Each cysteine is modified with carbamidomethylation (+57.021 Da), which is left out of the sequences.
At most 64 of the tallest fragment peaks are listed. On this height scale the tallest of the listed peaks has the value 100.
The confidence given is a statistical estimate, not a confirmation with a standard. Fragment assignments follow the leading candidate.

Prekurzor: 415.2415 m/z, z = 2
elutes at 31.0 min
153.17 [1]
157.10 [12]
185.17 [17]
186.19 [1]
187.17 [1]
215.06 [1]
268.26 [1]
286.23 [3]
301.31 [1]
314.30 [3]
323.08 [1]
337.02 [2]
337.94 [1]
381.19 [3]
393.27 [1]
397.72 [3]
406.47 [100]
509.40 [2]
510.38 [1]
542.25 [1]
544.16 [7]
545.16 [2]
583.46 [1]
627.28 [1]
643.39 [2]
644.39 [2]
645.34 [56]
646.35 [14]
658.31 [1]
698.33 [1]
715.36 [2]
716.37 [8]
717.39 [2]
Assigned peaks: y3 (381.19), y5 (645.34), y6 (716.37), b2 (185.17), b3 (286.23), y5-H2O(2+) (314.30), a2 (157.10), prec-H2O(2+) (406.47), y5 isotope (646.35), y6 isotope (717.39)
Best hit: LATYLDK(+6)
Match confidence: near certain
Competing matches: nothing close
PTMs: a heavy SILAC label on K7
Calculated monoisotopic mass: 828.4688 Da
Precursor error: -0.5 ppm
Explained intensity: 84%
Bond coverage: 4 of 6
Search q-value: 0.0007
Neutral mass: 828.468 Da

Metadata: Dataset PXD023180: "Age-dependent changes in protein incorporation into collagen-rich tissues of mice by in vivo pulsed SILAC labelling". Material from Mus musculus was analysed. Recorded for this sample: treatment: pulsed SILAC heavy lysine diet. Protease used: trypsin. Tandem mass spectra were obtained by CID. Expect fragment mass errors of up to 0.5 m/z.